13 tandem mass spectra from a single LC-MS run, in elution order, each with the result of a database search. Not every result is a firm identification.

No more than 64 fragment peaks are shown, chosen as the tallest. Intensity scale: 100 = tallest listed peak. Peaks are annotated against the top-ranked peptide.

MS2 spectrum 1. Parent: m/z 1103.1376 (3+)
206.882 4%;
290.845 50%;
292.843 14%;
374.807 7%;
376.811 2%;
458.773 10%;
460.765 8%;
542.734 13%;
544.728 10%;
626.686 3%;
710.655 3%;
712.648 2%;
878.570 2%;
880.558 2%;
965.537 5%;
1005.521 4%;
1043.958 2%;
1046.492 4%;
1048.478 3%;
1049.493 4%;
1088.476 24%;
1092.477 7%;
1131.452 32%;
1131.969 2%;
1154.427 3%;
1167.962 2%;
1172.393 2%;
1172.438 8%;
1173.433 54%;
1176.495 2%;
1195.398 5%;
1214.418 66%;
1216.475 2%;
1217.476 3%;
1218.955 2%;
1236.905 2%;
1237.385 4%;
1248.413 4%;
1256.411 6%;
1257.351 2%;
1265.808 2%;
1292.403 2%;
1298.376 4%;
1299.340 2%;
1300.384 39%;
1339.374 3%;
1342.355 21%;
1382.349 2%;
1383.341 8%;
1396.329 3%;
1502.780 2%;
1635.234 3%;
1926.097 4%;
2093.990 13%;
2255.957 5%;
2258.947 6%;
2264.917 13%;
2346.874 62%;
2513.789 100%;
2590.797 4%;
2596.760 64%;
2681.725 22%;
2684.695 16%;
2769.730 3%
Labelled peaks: -
Top candidate: not identified

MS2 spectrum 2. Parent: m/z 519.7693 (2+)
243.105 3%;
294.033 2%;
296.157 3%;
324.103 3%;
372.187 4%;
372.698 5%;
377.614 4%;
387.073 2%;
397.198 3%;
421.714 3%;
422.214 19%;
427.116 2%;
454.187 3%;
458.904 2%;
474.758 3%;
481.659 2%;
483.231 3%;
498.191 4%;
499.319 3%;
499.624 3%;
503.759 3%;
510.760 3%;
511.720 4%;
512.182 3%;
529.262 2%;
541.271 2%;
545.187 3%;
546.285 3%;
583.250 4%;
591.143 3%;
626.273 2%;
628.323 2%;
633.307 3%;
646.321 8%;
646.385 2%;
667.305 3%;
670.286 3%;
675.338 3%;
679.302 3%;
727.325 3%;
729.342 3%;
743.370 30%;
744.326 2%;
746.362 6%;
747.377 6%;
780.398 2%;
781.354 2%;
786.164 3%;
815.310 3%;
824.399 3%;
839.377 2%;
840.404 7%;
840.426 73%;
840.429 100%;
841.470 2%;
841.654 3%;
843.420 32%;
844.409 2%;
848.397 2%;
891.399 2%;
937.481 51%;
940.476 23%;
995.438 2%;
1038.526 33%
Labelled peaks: 646.32: y7, 743.37: y8 +P, 372.19: y8++, 840.43: y9 +P, 937.48: y10 +P, 296.16: b3 +TPP, 628.32: y7-H2O, 510.76: precursor-H2O++, 1038.53: precursor
Top candidate: TPPPSGAQGAR (confidence 90%)
Modifications: none
Monoisotopic mass: 1037.5254 Da
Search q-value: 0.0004
Species: Caulobacter vibrioides

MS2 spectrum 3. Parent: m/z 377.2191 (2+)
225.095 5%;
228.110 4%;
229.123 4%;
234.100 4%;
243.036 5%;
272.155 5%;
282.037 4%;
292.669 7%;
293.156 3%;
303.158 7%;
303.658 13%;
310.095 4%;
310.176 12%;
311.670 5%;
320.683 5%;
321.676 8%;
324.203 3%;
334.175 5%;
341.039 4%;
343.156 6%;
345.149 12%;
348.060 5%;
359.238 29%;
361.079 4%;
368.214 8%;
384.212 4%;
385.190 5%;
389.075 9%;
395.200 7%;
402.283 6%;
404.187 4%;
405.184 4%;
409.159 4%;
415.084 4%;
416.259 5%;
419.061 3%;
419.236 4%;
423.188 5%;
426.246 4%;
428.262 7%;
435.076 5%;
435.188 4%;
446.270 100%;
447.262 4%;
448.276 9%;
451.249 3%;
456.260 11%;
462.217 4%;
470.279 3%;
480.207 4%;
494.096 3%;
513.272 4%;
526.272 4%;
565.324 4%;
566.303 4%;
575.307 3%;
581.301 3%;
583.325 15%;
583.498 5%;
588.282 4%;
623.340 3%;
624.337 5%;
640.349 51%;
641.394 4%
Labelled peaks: 359.24: y3 +LAR, 446.27: y4 +S, 583.33: y5 +H, 640.35: y6 +G, 320.68: y6++, 395.20: b4, 428.26: y4-H2O, 565.32: y5-H2O, 566.30: y5-NH3, 311.67: y6-H2O++, 368.21: precursor-H2O++, 225.10: internal-HS
Top candidate: LGHSLAR (confidence 45%)

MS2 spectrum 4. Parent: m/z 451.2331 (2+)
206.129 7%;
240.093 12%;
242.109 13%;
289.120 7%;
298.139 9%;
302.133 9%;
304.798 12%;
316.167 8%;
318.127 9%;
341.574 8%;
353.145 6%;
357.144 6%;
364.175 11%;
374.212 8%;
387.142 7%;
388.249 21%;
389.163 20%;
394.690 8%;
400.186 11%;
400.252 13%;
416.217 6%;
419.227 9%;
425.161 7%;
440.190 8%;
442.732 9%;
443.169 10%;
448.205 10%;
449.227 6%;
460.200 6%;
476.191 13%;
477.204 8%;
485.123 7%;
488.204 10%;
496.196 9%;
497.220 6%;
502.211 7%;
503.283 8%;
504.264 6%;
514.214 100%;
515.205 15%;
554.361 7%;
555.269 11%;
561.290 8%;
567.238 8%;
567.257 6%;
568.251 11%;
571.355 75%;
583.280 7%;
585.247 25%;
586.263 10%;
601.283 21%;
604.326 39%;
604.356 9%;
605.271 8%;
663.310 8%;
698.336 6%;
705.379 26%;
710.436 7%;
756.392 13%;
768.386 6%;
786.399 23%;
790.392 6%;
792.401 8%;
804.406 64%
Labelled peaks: -
Top candidate: unidentified

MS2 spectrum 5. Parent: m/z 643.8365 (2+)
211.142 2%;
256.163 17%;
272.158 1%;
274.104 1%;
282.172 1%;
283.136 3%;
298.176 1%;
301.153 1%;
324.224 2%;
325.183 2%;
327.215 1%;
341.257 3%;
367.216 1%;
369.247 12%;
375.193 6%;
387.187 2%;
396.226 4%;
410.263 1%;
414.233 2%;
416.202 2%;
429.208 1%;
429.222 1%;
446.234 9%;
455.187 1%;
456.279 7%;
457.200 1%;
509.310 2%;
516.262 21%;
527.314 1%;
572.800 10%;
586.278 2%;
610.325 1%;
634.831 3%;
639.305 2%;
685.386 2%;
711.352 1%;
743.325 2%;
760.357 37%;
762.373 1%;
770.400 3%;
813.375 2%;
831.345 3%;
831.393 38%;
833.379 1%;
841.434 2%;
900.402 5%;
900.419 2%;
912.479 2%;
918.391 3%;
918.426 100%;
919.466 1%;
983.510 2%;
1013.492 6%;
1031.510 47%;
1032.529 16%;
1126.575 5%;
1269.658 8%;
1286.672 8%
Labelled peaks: 375.19: y3 +AER, 446.23: y4 +A, 760.36: y7 +DQA, 831.39: y8 +A, 416.20: y8++, 918.43: y9 +S, 1031.51: y10 +L, 516.26: y10++, 572.80: y11++ +I, 256.16: b3 +AAI, 369.25: b4 +L, 456.28: b5 +S, 527.31: b6 +A, 770.40: b8 +DQ, 841.43: b9 +A, 912.48: b10 +A, 983.51: b11 +A, 429.21: y4-NH3, 743.33: y7-NH3, 813.38: y8-H2O, 900.42: y9-H2O, 1013.49: y10-H2O, 1126.58: y11-H2O, 509.31: b6-H2O, 634.83: precursor-H2O++, 1286.67: precursor, 272.16: internal-LSA, 274.10: internal-SAD, 387.19: internal-LSAD
Top candidate: AAILSADQAAAER (confidence 99%)
Modifications: none
Monoisotopic mass: 1285.6626 Da
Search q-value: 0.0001
Species: Caulobacter vibrioides

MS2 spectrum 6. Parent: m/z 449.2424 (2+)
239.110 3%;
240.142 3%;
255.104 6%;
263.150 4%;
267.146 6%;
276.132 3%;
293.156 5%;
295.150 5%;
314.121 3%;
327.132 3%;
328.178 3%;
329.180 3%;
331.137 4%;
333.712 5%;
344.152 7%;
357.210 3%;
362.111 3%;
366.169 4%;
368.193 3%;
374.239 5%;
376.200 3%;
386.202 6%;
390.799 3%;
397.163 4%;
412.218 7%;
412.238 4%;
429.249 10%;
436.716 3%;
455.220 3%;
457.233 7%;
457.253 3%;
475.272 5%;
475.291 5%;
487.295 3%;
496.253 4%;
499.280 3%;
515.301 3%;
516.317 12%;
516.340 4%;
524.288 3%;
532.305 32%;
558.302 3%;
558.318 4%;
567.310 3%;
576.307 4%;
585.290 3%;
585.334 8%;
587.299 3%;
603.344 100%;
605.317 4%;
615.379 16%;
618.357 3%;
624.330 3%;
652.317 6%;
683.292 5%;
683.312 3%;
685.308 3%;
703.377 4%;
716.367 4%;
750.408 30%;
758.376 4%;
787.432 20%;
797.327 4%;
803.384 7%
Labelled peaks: -
Top candidate: no reliable match

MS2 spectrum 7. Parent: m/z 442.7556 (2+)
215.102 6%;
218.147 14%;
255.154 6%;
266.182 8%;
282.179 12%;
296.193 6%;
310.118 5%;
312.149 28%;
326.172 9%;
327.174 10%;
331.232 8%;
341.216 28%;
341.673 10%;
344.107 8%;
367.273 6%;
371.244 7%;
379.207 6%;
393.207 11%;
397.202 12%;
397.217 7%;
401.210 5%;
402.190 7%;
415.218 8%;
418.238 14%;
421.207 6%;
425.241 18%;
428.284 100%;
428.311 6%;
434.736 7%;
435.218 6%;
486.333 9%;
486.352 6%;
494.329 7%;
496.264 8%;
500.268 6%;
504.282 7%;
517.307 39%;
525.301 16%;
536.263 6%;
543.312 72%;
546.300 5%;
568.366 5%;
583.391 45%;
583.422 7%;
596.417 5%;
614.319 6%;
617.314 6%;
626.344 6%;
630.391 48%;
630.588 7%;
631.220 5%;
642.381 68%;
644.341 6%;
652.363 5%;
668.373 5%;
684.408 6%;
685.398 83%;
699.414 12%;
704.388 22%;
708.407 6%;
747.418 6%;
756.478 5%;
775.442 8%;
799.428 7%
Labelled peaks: 218.15: y2 +AK, 331.23: y3 +I, 428.28: y4 +P, 543.31: y5 +D, 642.38: y6 +V, 525.30: y5-H2O, 536.26: b5-H2O, 282.18: internal-PIA, 326.17: internal-DPI, 425.24: internal-LVDP
Top candidate: ELVDPIAK (confidence 90%)
Modifications: none
Monoisotopic mass: 883.5015 Da
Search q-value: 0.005
Species: Caulobacter vibrioides

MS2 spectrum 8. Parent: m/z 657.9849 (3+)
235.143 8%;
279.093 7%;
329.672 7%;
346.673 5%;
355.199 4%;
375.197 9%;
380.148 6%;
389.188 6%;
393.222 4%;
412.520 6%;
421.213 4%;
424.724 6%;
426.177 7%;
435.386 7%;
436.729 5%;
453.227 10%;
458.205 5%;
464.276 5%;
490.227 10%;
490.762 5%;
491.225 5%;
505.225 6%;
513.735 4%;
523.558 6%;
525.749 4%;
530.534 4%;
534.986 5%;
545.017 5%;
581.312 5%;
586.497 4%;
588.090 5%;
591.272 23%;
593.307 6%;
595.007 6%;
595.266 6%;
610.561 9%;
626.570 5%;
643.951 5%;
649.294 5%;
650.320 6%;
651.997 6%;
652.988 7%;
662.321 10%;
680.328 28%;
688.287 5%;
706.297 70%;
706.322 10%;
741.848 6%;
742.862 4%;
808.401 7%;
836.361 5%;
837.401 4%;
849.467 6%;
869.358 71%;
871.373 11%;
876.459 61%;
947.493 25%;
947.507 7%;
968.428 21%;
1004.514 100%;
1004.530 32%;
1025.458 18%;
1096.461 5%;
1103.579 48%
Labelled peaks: 490.23: y4, 591.27: y5 +T, 706.30: y6 +D, 869.36: y7 +Y, 968.43: y8 +V, 1025.46: y9 +G, 393.22: b4, 593.31: b6 +AE, 680.33: b7 +S, 876.46: b9 +PV, 947.49: b10 +A, 1004.51: b11 +G, 1103.58: b12 +V, 688.29: y6-H2O, 426.18: y7-H2O++, 662.32: b7-H2O, 355.20: internal-SPVA, 380.15: internal-YDT
Top candidate: AALHAESPVAGVYDTAEDR (confidence 99%)
Modifications: none
Monoisotopic mass: 1970.9334 Da
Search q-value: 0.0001
Species: Caulobacter vibrioides

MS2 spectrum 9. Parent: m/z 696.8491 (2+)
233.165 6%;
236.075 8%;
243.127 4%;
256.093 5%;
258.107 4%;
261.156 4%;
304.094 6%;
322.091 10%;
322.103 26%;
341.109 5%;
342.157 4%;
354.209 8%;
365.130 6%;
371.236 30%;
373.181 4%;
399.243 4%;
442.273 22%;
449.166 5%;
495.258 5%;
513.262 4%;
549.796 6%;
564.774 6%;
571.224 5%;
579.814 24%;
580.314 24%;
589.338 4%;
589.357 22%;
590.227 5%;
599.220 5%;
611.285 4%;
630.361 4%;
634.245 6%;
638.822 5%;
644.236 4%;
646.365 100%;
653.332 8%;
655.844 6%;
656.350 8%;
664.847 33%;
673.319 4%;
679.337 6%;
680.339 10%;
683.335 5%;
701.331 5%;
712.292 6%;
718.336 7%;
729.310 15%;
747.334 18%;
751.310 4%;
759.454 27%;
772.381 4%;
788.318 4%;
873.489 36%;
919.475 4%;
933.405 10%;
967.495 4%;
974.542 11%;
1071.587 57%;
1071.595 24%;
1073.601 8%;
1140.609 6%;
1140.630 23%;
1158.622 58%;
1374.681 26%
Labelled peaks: -
Top candidate: none found

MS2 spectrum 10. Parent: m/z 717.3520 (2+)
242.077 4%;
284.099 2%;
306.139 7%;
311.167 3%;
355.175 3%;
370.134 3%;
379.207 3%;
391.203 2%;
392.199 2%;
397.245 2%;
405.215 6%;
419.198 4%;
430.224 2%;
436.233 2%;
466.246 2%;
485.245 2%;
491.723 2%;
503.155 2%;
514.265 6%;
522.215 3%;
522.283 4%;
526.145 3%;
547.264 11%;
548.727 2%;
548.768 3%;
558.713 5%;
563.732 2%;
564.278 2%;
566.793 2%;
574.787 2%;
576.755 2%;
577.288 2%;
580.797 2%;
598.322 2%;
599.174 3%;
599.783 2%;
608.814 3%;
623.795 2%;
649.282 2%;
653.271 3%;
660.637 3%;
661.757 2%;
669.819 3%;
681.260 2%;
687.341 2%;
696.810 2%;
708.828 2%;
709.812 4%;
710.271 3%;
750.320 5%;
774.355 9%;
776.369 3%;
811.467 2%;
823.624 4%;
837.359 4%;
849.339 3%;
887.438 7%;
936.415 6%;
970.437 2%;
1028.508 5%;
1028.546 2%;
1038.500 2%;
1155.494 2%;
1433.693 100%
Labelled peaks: 774.36: y7, 887.44: y8 +L, 419.20: b4, 547.26: b5 +Q, 379.21: b7++ +LP, 708.83: precursor-NH3++, 1433.69: precursor
Top candidate: (pyro)-QGIHQLPC(cam)IGDGR (confidence 90%)
Modifications: cyclisation to pyroglutamate on the N-terminus and carbamidomethylation on C8
Monoisotopic mass: 1432.6881 Da
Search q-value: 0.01
Species: Caulobacter vibrioides

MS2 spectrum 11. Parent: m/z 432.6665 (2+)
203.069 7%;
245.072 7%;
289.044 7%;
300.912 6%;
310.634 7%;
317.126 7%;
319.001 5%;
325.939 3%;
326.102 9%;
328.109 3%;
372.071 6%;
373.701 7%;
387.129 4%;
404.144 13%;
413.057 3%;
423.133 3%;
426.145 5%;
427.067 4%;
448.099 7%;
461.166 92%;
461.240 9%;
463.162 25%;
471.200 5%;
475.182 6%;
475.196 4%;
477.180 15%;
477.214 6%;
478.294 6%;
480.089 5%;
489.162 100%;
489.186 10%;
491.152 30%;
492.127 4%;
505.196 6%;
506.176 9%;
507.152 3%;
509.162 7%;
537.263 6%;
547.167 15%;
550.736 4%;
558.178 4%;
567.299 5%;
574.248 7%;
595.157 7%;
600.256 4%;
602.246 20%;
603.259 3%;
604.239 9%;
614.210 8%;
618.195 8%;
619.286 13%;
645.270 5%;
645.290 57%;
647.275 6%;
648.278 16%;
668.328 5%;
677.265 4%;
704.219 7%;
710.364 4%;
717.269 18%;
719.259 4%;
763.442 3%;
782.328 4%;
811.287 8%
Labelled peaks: -
Top candidate: unidentified

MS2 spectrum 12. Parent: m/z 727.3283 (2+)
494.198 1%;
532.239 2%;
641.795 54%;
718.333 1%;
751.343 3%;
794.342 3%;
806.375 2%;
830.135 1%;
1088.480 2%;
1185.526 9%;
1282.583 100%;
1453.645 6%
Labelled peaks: -
Top candidate: no peptide assigned

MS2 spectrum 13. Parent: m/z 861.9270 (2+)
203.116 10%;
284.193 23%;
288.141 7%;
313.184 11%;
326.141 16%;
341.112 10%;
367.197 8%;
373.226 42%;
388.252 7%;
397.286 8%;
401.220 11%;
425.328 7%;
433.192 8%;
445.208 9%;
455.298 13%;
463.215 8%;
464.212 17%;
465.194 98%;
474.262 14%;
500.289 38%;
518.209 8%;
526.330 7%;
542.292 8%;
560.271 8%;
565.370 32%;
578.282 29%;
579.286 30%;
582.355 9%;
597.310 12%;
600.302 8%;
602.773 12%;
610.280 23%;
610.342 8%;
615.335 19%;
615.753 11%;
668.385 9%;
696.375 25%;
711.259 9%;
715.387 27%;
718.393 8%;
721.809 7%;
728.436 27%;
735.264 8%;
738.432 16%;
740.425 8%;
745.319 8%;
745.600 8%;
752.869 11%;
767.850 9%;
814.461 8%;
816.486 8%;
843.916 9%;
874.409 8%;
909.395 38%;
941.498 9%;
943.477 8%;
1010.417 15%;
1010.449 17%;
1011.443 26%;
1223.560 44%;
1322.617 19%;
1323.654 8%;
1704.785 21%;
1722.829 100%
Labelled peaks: 463.22: y5, 610.28: y6 +F, 909.40: y9 +PDS, 1010.45: y10 +T, 1223.56: y12 +NV, 1322.62: y13 +V, 288.14: b3 +VMG, 401.22: b4 +I, 500.29: b5 +V, 814.46: b8 +NVT, 445.21: y5-H2O, 597.31: b6-NH3, 696.38: b7-NH3, 373.23: a4, 1722.83: precursor, 313.18: internal-VNV
Top candidate: VMGIVNVTPDSFSDGGK (confidence 90%)
Modifications: none
Monoisotopic mass: 1721.8294 Da
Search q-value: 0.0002
Species: Caulobacter vibrioides

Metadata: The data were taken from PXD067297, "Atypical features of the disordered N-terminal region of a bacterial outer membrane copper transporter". The sample analysed here came from Caulobacter vibrioides NA1000. Sample details: strain: NA1000; medium: PYE. Digestion protease: trypsin. Acquisition was done on timsTOF Pro.